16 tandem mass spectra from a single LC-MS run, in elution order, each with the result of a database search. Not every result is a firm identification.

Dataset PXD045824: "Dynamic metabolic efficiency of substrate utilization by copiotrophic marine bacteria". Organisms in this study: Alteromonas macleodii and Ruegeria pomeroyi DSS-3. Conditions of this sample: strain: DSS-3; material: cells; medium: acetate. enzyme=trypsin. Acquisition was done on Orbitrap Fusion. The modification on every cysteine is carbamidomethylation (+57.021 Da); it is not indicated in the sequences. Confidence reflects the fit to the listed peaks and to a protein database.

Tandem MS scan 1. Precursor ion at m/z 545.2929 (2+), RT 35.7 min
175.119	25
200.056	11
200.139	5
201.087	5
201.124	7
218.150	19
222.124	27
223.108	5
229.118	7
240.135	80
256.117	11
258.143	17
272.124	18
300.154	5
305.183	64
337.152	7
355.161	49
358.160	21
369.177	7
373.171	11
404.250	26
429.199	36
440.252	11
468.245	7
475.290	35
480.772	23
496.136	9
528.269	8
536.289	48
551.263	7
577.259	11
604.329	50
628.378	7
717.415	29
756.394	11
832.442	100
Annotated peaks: 200.139 y2-H2O; 201.087 int EA; 201.124 y2-NH3; 218.150 y2; 229.118 int DI; 240.135 b2-H2O; 258.143 b2; 300.154 int EAV; 305.183 y3; 355.161 b3-H2O; 358.160 int DIE; 373.171 b3; 404.250 y4; 429.199 int DIEA; 468.245 b4-H2O; 475.290 y5; 480.772 y9^2+; 536.289 parent-H2O^2+; 604.329 y6; 717.415 y7; 832.442 y8
Peptide: EKDIEAVSAK (0.99)
Modified residues: none
Monoisotopic mass: 1088.5714 Da
Mass error: -0.1 ppm
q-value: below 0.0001
Protein: Phenylalanine--tRNA ligase beta subunit (pheT, Q5LMS3)

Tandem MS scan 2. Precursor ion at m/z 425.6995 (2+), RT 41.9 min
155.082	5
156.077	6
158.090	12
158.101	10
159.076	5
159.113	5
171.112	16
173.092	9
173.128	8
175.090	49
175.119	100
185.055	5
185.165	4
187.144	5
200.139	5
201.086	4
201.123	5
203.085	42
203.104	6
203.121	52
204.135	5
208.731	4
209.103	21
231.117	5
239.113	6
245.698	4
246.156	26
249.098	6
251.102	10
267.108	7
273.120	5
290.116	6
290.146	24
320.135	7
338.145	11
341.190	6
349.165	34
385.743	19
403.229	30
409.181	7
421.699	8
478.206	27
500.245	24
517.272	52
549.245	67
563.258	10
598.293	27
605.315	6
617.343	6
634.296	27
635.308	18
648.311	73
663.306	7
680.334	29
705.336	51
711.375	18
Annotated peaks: 158.090 y1-NH3; 175.090 a2; 175.119 y1; 203.085 b2; 403.229 y3; 648.311 y6
Peptide: AMGMGDLR (0.50) / AMMGGDLR (0.25) / something else (0.25)
Two adjacent residues could be the other way round.

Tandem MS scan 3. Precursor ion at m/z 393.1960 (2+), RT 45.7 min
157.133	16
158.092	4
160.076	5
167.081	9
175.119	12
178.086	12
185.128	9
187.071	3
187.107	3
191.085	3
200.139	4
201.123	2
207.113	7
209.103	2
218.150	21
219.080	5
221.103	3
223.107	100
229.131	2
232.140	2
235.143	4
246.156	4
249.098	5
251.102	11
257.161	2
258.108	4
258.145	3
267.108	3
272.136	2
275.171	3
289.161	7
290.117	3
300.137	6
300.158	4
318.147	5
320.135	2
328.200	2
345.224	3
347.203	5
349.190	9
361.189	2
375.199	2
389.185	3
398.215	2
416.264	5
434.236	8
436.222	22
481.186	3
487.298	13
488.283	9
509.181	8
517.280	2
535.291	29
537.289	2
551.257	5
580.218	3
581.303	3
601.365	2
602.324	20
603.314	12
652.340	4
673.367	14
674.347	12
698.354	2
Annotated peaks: 187.107 int VS; 191.085 int SM-CO; 200.139 y2-H2O; 201.123 y2-NH3; 218.150 y2; 219.080 int SM; 223.107 a2; 251.102 b2; 290.117 int SMA; 300.137 int VSM-H2O; 318.147 int VSM; 349.190 y3; 389.185 int VSMA; 436.222 y4; 517.280 y5-H2O; 535.291 y5; 698.354 y6
Peptide: SYVSMAK (0.99)
Modified residues: none
Monoisotopic mass: 784.3789 Da
Mass error: -1.9 ppm
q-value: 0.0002
Protein: Membrane protein insertase YidC (yidC, Q5LW11)
Apparently also in the isolation window: LADAALGR, charge 2, m/z 393.73; its peaks: 175.119 y1; 185.128 b2; 232.140 y2; 300.158 b3; 345.224 y3; 416.264 y4; 487.298 y5; 602.324 y6

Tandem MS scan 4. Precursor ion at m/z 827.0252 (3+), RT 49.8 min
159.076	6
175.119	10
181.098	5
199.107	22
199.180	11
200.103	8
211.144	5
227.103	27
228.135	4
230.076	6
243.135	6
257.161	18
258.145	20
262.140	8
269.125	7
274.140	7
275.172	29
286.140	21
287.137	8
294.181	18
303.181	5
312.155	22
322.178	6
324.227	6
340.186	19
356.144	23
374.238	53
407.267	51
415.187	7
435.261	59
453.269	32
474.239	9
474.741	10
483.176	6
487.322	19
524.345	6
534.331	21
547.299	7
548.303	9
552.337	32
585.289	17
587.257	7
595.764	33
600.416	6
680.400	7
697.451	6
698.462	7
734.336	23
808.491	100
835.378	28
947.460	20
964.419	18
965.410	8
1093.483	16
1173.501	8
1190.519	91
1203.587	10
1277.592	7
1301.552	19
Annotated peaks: 258.145 a3; 262.140 y2; 269.125 int AQS-H2O; 286.140 b3; 287.137 int AQS; 356.144 int PEE; 415.187 b4; 587.257 y11-NH3^2+; 595.764 y11^2+; 734.336 y7; 835.378 y8; 964.419 y9; 1093.483 y10; 1173.501 y11-NH3; 1190.519 y11; 1301.552 y12-NH3
Peptide: GDIEGSSSAAQSAQPEETGETNADK (0.90)
Modified residues: none
Monoisotopic mass: 2478.0630 Da
Mass error: -3.7 ppm
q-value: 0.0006
Protein: Hemolysin, putative (SPOA0009, Q5LLL1)

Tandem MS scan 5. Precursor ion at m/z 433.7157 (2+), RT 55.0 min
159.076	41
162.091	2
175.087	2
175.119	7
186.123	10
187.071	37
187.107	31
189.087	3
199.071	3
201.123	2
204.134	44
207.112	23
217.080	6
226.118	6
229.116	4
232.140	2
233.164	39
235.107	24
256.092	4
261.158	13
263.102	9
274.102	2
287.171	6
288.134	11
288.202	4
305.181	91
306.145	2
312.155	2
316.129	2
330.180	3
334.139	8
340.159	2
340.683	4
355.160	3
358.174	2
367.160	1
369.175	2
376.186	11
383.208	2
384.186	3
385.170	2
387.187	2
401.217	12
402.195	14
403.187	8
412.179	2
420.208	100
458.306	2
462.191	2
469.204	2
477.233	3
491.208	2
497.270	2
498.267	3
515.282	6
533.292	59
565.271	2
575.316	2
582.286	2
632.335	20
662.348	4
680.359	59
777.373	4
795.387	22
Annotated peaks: 159.076 a2; 186.123 y2-H2O; 187.071 b2; 187.107 y2-NH3; 189.087 int DT-CO; 199.071 int DT-H2O; 201.123 int ID-CO; 204.134 y2; 217.080 int DT; 229.116 int ID; 233.164 int FI-CO; 235.107 int DF-CO; 256.092 int DTG-H2O; 261.158 int FI; 263.102 int DF; 274.102 int DTG; 287.171 y3-H2O; 305.181 y3; 306.145 a3; 316.129 b3-H2O; 334.139 b3; 340.683 y6^2+; 376.186 int DFI; 387.187 int IDTG; 402.195 y4-H2O; 420.208 y4; 477.233 int FIDT; 515.282 y5-H2O; 533.292 y5; 662.348 y6-H2O; 680.359 y6; 777.373 y7-H2O; 795.387 y7
Peptide: ADFIDTGK (0.99)
Modified residues: none
Monoisotopic mass: 865.4181 Da
Mass error: -1.5 ppm
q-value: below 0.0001
Protein: Thiol:disulfide interchange protein, DsbA family (SPO3446, Q5LMW6)

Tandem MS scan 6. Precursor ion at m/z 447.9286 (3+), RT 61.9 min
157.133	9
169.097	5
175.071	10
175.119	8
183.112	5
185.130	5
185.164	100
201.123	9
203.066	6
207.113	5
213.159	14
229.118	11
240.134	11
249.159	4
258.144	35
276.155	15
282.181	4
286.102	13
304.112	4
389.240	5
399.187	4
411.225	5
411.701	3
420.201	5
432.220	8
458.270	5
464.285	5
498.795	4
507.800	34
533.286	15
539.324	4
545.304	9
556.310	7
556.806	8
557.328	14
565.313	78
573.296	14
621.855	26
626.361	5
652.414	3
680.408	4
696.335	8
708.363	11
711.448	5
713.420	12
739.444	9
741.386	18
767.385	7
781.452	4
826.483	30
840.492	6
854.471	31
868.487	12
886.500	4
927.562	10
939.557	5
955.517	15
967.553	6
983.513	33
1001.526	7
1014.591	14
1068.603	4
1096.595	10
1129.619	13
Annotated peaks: 157.133 int AL-CO; 169.097 int PA; 175.071 int DS-CO; 185.130 int AL; 185.164 a2; 201.123 int ID-CO; 203.066 int DS; 213.159 b2; 229.118 int ID; 258.144 y2-H2O; 276.155 y2; 282.181 int PAL; 286.102 int DST-H2O; 304.112 int DST; 389.240 y3; 411.225 int PALE; 458.270 int STIR; 464.285 y8^2+; 498.795 y9-H2O^2+; 507.800 y9^2+; 556.310 y10-H2O^2+; 557.328 y5; 565.313 y10^2+; 621.855 y11^2+; 927.562 y8; 1014.591 y9; 1129.619 y10
Peptide: VIDSTIRPALEK (0.99)
Modified residues: none
Monoisotopic mass: 1340.7664 Da
Mass error: -1.8 ppm
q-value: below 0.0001
Protein: Periplasmic protein thiol:disulfide oxidoreductases, DsbE subfamily (SPO2314, Q5LR18)

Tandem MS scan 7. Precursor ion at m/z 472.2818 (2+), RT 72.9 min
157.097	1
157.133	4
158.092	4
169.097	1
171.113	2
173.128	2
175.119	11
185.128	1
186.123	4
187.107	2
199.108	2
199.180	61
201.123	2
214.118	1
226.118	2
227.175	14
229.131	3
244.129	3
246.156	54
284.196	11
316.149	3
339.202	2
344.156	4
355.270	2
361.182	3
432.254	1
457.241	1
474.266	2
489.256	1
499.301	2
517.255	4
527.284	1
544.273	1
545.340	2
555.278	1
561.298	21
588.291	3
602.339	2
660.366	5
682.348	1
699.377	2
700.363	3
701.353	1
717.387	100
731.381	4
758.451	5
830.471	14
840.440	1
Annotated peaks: 157.097 int GV; 158.092 y1-NH3; 169.097 int VS-H2O; 171.113 int IG; 173.128 int SI-CO; 175.119 y1; 187.107 int VS; 199.180 a2; 201.123 int SI; 226.118 int GVS-H2O; 227.175 b2; 229.131 y2-NH3; 244.129 int GVS; 246.156 y2; 284.196 b3; 316.149 int SID; 344.156 y3-NH3; 361.182 y3; 457.241 y4-NH3; 474.266 y4; 544.273 y5-NH3; 561.298 y5; 660.366 y6; 699.377 y7-H2O; 700.363 y7-NH3; 717.387 y7; 830.471 y8
Peptide: IIGVSIDAR (0.99)
Modified residues: none
Monoisotopic mass: 942.5498 Da
Mass error: -0.8 ppm
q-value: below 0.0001
Protein: Glycine dehydrogenase (decarboxylating) (gcvP, Q5LLG8)

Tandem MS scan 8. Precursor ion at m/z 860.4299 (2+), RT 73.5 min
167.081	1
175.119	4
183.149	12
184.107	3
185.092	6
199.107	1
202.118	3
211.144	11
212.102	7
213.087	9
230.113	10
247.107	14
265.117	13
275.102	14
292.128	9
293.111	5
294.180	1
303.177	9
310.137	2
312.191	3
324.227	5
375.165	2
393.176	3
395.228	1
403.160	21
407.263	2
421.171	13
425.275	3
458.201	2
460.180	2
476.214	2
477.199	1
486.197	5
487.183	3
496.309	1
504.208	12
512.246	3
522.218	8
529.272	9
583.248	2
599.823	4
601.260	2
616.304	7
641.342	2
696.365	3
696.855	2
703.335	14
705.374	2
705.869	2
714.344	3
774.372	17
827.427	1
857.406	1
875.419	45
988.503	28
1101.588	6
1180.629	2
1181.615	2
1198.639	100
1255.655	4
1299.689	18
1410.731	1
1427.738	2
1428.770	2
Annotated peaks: 167.081 int SP-H2O; 175.119 y1; 183.149 int PI-CO; 185.092 int SP; 199.107 int TP; 202.118 int QT-CO; 211.144 int PI; 212.102 int QT-H2O; 230.113 int QT; 265.117 a2; 275.102 b2-H2O; 292.128 int YQ; 293.111 b2; 294.180 int TPI-H2O; 303.177 y3; 312.191 int TPI; 324.227 int PII; 393.176 a3; 403.160 b3-H2O; 421.171 b3; 425.275 int TPII; 496.309 int PIITA; 504.208 b4-H2O; 512.246 y5-NH3; 522.218 b4; 529.272 y5; 599.823 y12^2+; 601.260 b5-H2O; 616.304 y6; 641.342 y13-H2O^2+; 703.335 y7; 705.374 y14-H2O^2+; 705.869 y14-NH3^2+; 714.344 b6-H2O; 774.372 y8; 827.427 b7-H2O; 857.406 y9-H2O; 875.419 y9; 988.503 y10; 1101.588 y11; 1180.629 y12-H2O; 1181.615 y12-NH3; 1198.639 y12; 1299.689 y13; 1410.731 y14-NH3; 1427.738 y14
Peptide: EYQTPIITASSPEGAR (0.99)
Modified residues: none
Monoisotopic mass: 1718.8475 Da
Mass error: -1.3 ppm
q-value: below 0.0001
Protein: Aspartate--tRNA(Asp/Asn) ligase (aspS, Q5LUX6)

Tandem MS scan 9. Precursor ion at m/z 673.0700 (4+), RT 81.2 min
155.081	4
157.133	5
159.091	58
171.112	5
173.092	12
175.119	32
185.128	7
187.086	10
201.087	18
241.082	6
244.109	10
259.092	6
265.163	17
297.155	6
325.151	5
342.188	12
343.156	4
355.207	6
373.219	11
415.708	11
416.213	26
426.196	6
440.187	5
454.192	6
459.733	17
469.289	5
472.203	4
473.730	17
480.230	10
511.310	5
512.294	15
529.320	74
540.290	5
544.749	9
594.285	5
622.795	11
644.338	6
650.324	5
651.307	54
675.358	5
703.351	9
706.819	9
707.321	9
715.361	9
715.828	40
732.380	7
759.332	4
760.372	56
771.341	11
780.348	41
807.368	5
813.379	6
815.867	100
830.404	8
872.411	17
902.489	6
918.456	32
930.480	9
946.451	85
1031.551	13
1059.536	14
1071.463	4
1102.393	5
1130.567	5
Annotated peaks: 157.133 int IA-CO; 159.091 W immonium; 173.092 int AE-CO; 175.119 y1; 185.128 int IA; 201.087 int AE; 241.082 int EE-H2O; 244.109 int GW; 259.092 int EE; 265.163 y4^2+; 342.188 b3; 355.207 int RPT; 415.708 y7^2+; 473.730 b8^2+; 480.230 y8^2+; 511.310 y4-H2O; 512.294 y4-NH3; 529.320 y4; 540.290 b5; 544.749 y9^2+; 594.285 y10^2+; 622.795 y11^2+; 651.307 y12^2+; 675.358 a6; 703.351 b6; 706.819 y13-H2O^2+; 707.321 y13-NH3^2+; 715.828 y13^2+; 732.380 a7; 760.372 b7; 771.341 y14-H2O^2+; 780.348 y14^2+; 813.379 y7-NH3; 815.867 y15^2+; 830.404 y7; 872.411 y16^2+; 918.456 a8; 946.451 b8; 1059.536 b9; 1071.463 y9-NH3; 1130.567 b10
Peptide: NARPTYGWIAEEGGVEEGEDPTRR (0.99)
Modified residues: none
Monoisotopic mass: 2688.2528 Da
Mass error: -0.7 ppm
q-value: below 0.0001
Protein: Inositol-1-monophosphatase (SPO3012, Q5LP40)
Apparently also in the isolation window: SGHGTPIPMTSHPCGPLSGVAEVPGDK, charge 4, m/z 672.07; its peaks: 416.213 y4; 440.187 b5; 650.324 b7; 715.361 y7

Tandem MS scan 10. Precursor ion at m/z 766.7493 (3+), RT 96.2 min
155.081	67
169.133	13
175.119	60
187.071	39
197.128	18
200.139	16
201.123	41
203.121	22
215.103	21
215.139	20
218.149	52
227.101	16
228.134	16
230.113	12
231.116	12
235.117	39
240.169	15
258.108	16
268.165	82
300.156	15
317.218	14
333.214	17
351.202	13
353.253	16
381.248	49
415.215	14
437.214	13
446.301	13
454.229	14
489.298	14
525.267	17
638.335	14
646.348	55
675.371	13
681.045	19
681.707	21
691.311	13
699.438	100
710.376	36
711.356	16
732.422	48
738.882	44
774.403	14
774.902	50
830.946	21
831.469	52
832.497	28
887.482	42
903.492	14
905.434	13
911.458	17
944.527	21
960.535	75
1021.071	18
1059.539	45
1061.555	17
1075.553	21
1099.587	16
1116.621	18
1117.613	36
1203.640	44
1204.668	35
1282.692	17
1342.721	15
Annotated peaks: 200.139 y2-H2O; 201.123 y2-NH3; 218.149 y2; 230.113 a3; 258.108 b3; 268.165 int PGI; 381.248 int PGIL; 489.298 y5; 525.267 b6; 681.045 y20^3+; 699.438 y7; 710.376 y13^2+; 738.882 y14^2+; 774.403 y15^2+; 830.946 y16^2+; 887.482 y17^2+; 1021.071 y20^2+; 1282.692 y12
Peptide: AGEPGILIAGHMDTVHPIGTLAK (0.90)
Modified residues: none
Monoisotopic mass: 2297.2202 Da
Mass error: +2.6 ppm
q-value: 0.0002
Protein: Peptidase, M20/M25/M40 family (SPO1215, Q5LU43)

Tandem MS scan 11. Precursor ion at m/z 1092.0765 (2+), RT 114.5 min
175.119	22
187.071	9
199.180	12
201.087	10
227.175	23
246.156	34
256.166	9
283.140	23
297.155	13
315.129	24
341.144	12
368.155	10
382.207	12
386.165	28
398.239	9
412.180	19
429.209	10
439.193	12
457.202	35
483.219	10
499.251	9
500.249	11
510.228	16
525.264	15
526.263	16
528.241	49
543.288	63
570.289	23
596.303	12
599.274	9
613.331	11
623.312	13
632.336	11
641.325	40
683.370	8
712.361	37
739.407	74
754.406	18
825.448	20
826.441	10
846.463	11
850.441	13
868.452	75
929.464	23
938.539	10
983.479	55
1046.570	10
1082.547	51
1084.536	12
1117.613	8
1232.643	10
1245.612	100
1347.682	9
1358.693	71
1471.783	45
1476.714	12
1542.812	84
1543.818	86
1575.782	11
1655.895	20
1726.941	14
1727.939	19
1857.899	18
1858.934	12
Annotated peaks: 175.119 y1; 187.071 int GE; 199.180 int LL-CO; 201.087 int EA; 227.175 int LL; 246.156 y2; 256.166 int AIA; 315.129 int AGGE; 429.209 y4-NH3; 439.193 b6-H2O; 457.202 b6; 500.249 a7; 510.228 b7-H2O; 526.263 y5-NH3; 528.241 b7; 543.288 y5; 613.331 a8; 623.312 y11^2+; 641.325 b8; 712.361 b9; 739.407 y7; 825.448 b10; 850.441 y8-H2O; 868.452 y8; 938.539 b11; 983.479 y9; 1082.547 y10; 1245.612 y11; 1358.693 y12; 1471.783 y13; 1542.812 y14; 1543.818 y14 iso1; 1655.895 y15; 1726.941 y16; 1727.939 y16 iso1
Peptide: AAAGGEAIALLYVDEPVPAEAR (0.90)
Modified residues: none
Monoisotopic mass: 2182.1270 Da
Mass error: +5.2 ppm
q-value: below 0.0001
Protein: D-3-phosphoglycerate dehydrogenase (serA, Q5LN57)

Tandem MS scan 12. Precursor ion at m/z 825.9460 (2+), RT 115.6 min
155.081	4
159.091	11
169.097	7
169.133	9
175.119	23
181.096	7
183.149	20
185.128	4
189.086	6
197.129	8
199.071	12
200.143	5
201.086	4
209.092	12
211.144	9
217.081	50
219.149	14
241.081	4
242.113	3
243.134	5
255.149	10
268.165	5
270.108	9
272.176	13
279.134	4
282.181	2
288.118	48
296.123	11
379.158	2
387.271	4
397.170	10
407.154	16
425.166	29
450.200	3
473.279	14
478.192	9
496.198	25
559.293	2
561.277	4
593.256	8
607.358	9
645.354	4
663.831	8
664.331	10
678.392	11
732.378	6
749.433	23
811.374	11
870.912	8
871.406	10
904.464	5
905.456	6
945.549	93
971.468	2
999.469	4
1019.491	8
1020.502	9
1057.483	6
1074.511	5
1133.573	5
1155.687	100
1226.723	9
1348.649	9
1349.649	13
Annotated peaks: 169.097 int AP; 169.133 int PV-CO; 175.119 y1; 181.096 a2; 183.149 int PL-CO; 189.086 int SE-CO; 197.129 int PV; 199.071 int SE-H2O; 201.086 int EA; 209.092 b2; 211.144 int PL; 217.081 int SE; 268.165 int PVA; 270.108 int SEA-H2O; 282.181 int APL; 288.118 int SEA; 296.123 b3; 387.271 y3; 397.170 a4; 407.154 b4-H2O; 425.166 b4; 473.279 y9^2+; 478.192 b5-H2O; 496.198 b5; 593.256 b6; 607.358 y5; 678.392 y6; 749.433 y7; 945.549 y9; 1155.687 y11; 1226.723 y12
Peptide: (pyro)-QPSEAPLPVAAGYLVR (0.99)
Modified residues: cyclisation to pyroglutamate on the N-terminus
Monoisotopic mass: 1649.8777 Da
Mass error: -0.2 ppm
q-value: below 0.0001
Protein: Cobaltochelatase subunit CobT (SPO2855, Q5LPJ3)

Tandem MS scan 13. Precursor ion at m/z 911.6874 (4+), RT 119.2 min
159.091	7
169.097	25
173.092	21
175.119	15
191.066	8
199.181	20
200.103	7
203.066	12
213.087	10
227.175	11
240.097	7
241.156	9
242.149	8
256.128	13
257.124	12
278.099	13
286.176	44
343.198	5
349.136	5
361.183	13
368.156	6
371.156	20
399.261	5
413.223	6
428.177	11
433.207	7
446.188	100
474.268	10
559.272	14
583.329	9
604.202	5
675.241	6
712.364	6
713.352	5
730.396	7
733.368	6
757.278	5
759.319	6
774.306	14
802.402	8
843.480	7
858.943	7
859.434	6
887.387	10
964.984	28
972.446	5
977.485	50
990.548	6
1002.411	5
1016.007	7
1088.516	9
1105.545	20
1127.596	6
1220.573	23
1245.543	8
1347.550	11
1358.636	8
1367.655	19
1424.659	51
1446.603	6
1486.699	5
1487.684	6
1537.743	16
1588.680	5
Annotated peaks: 159.091 W immonium; 175.119 y1; 199.181 a2; 227.175 b2; 413.223 y3; 583.329 y5; 730.396 y6; 802.402 y14^2+; 843.480 y7; 858.943 y15^2+; 964.984 y17^2+; 972.446 b9; 990.548 y8; 1127.596 y9; 1245.543 b11; 1358.636 b12; 1486.699 b13
Peptide: LIYSDDHGASWLQQTPDISTNSSHFLFGITHR (0.90)
Modified residues: none
Monoisotopic mass: 3642.7492 Da
Mass error: -7.9 ppm
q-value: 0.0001
Protein: BNR/Asp-box repeat domain protein (SPO2210, Q5LRB9)
Apparently also in the isolation window: TAIIGFDQPFCVIGER, charge 2, m/z 911.96; its peaks: 173.092 b2; 286.176 b3; 361.183 y3; 399.261 b4; 474.268 y4; 733.368 y6; 977.485 y8; 1105.545 y9; 1220.573 y10; 1424.659 y12; 1537.743 y13

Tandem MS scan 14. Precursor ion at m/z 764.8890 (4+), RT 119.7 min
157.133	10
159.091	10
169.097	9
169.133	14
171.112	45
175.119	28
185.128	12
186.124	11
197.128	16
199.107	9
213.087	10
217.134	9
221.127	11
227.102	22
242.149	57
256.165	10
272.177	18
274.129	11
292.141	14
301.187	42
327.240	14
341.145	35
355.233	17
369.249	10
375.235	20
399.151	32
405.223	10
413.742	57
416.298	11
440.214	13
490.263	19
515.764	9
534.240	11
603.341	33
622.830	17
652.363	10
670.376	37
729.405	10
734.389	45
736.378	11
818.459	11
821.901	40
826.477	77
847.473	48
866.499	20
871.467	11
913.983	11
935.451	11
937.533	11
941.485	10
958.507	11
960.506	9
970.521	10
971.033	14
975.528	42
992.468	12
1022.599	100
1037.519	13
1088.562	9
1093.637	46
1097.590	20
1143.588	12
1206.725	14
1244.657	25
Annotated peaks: 175.119 y1; 274.129 b3-H2O; 292.141 b3; 341.145 int PEN; 375.235 y3; 399.151 int PDAD; 405.223 b4; 440.214 int PENV; 490.263 y4; 515.764 b10^2+; 603.341 y5; 622.830 b12^2+; 734.389 y6; 821.901 b16^2+; 847.473 y7; 958.507 y8-NH3; 975.528 y8; 1244.657 b12
Peptide: GPHIFNLGHGITPDADPENVQLMIDTVR (0.90)
Modified residues: none
Monoisotopic mass: 3055.5186 Da
Mass error: +2.7 ppm
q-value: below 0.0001
Protein: Uroporphyrinogen decarboxylase (hemE, Q5LMB5)
Apparently also in the isolation window: VAALLSGDVDFIAPVPPTDLKR, charge 3, m/z 765.43; its peaks: 171.112 b2; 242.149 b3; 355.233 b4; 416.298 y3; 826.477 y7; 1022.599 y9; 1088.562 b11; 1093.637 y10; 1206.725 y11

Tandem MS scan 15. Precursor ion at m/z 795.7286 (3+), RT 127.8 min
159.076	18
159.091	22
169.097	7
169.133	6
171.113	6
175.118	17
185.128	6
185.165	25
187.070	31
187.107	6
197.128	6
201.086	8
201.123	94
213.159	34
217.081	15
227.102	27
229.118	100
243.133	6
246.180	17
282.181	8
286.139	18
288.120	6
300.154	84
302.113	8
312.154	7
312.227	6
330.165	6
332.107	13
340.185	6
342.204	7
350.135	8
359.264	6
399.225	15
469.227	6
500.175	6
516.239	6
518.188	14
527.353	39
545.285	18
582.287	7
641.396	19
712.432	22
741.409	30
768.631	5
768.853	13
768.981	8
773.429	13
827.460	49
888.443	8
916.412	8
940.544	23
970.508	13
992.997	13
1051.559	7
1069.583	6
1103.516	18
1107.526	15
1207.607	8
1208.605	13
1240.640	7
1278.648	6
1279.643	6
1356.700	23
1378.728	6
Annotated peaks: 159.076 int DA-CO; 159.091 W immonium; 169.097 int PA; 171.113 int AV; 185.128 int LA; 185.165 int LV-CO; 187.070 int DA; 187.107 int VS; 201.086 int AE; 201.123 a2; 213.159 int LV; 217.081 int SE; 229.118 b2; 243.133 int EL; 246.180 y2; 282.181 int PAL; 288.120 int TDA; 300.154 b3; 302.113 int DW; 312.154 int ITD-H2O; 330.165 int ITD; 332.107 int SED; 359.264 y3; 399.225 b4; 518.188 int SEDW; 527.353 y5; 641.396 y6; 712.432 y7; 827.460 y8; 940.544 y9; 1069.583 y10; 1356.700 y13
Peptide: DLAVSEDWITDAELDANPALVK (0.99)
Modified residues: none
Monoisotopic mass: 2384.1747 Da
Mass error: -4.5 ppm
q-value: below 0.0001
Protein: Alanine--tRNA ligase (SPO1923, Q5LS47)

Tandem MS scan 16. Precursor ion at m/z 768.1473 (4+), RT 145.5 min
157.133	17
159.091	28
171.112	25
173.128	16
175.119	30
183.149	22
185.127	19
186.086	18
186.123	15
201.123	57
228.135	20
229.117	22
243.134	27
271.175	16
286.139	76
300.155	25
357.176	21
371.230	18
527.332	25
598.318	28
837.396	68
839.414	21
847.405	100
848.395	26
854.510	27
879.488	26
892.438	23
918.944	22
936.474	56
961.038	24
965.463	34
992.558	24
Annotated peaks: 157.133 int IA-CO; 159.091 W immonium; 171.112 b2; 173.128 int VT-CO; 175.119 y1; 185.127 int IA; 186.086 int QG; 201.123 int VT; 228.135 int GGI; 229.117 int DI; 243.134 int IE; 286.139 b3; 357.176 int DIQ; 371.230 int GIVT; 598.318 b6; 837.396 y9; 847.405 y17^2+; 879.488 b9
Peptide: AVDIQAPIALIEAAGGIVTDWQGGPAHEGGR (0.90)
Modified residues: none
Monoisotopic mass: 3068.5679 Da
Mass error: -2.6 ppm
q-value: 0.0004
Protein: Histidinol-phosphatase (SPO2958, Q5LP90)